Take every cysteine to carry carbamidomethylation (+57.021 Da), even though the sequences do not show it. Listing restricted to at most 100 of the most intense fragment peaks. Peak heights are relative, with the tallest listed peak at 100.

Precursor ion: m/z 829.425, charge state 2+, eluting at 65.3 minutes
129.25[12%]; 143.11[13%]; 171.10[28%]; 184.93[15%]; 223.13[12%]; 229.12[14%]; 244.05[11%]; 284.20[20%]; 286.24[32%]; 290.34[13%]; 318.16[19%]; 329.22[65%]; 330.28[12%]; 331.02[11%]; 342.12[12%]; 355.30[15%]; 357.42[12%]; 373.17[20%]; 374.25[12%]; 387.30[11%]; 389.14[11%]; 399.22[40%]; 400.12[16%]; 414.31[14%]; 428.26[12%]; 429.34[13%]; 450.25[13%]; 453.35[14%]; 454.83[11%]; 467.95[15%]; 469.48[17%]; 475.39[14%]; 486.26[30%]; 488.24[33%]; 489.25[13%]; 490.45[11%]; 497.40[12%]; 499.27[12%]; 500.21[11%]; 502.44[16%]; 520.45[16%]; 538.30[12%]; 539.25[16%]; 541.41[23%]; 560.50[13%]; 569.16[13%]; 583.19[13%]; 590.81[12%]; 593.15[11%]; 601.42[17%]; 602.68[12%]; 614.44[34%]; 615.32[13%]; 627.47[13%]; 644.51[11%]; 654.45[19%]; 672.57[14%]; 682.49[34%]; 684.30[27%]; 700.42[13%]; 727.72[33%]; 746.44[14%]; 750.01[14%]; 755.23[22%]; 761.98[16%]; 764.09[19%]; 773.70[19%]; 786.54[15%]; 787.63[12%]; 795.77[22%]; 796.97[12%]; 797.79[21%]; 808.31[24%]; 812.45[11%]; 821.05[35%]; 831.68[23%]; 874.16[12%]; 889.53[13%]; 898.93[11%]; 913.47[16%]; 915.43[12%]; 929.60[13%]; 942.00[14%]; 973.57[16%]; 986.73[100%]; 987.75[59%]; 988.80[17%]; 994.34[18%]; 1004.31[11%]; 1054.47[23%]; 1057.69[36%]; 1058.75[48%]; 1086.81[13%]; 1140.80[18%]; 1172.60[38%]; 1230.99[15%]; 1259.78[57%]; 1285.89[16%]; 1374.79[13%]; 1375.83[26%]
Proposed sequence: IGLDSDAGTTLDAVGPR - 0.99
Modifications: none; Elemental formula: C69H116N20O27; Monoisotopic mass: 1656.8319 Da; Intensity explained: 36%; Stretches of unproven order: I1-G2, G15-R17
Ion assignments:
329.22,y3 +GPR
428.26,y4 +V
499.27,y5 +A
614.44,y6 +D
727.72,y7 +L
929.60,y9 +TT
986.73,y10 +G
1057.69,y11 +A
1172.60,y12 +D
1259.78,y13 +S
1374.79,y14 +D
171.10,b2 +IG
284.20,b3 +L
399.22,b4 +D
486.26,b5 +S
601.42,b6 +D
672.57,b7 +A
583.19,b6-H2O
654.45,b7-H2O
812.45,b9-H2O
913.47,b10-H2O
143.11,a2
615.32,y6 13C
987.75,y10 13C

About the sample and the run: Species sampled: Methylorubrum extorquens PA1. The protein sample was treated with trypsin for digestion. Instrument: Orbitrap Fusion; fragmentation: HCD. Fragment tolerance: 0.5 m/z.